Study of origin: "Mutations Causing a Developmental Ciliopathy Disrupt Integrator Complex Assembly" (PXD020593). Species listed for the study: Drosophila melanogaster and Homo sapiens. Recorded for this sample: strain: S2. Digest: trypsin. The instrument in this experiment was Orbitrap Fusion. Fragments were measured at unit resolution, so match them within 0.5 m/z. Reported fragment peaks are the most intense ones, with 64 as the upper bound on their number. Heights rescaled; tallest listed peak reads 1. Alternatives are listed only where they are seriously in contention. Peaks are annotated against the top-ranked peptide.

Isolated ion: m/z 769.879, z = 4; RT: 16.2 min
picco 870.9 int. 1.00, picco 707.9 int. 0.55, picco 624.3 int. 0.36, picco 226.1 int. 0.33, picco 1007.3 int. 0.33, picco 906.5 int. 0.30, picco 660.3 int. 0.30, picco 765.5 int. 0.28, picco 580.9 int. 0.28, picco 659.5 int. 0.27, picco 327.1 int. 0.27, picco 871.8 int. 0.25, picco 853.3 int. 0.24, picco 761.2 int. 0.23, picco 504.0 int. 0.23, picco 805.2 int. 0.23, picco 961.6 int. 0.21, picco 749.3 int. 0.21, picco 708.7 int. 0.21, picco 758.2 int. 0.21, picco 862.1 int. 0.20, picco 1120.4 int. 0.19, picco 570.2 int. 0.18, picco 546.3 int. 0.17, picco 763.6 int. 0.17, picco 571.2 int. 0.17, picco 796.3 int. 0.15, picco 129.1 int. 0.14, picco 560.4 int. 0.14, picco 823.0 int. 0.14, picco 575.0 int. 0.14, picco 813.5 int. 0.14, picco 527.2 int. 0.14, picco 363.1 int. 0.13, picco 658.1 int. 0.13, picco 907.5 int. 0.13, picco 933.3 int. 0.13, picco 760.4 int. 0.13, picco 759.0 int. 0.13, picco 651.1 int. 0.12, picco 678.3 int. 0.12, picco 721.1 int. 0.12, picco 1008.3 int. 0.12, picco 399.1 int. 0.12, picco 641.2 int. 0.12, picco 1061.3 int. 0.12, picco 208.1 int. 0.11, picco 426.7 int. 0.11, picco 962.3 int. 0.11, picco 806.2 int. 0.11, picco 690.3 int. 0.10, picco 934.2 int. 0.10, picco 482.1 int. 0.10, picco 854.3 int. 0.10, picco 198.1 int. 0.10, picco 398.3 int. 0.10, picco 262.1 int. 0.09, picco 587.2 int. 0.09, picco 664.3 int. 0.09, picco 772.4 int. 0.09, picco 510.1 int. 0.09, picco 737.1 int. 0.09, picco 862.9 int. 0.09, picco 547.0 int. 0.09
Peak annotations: {"y2 +SR": 262.1, "y3 +H": 399.1, "y4 +Q": 527.2, "y5 +M": 658.1, "y6 +F": 805.2, "y7 +Q": 933.3, "y8 +Q": 1061.3, "y11++ +PQQ": 707.9, "y14++ +PQT": 870.9, "y15++ +A": 906.5, "b2 +QP": 226.1, "b2-H2O": 208.1, "b5-H2O": 570.2, "b7-NH3": 796.3, "b10-NH3": 1007.3, "a2": 198.1, "b7 or y13-H2O++": 813.5, "precursor-H2O++++": 765.5, "y6 isotope": 806.2, "b10-NH3 isotope": 1008.3}
Best match: QPPQHPQGPGIQAPQTPQQQQFMQHSR
Estimated probability: 99%
Formula: C132H202N44O40S; Calculated mass: 3075.4846 Da; Backbone bonds with an ion: 11 of 26; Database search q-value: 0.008; Protein match: Caprin homolog (Capr, Q9I7D3); Taxon: Drosophila melanogaster; Neutral mass: 3075.487 Da; Order taken from the database: Q1-P2, P3-Q12, P14-T16, P17-Q19, S26-R27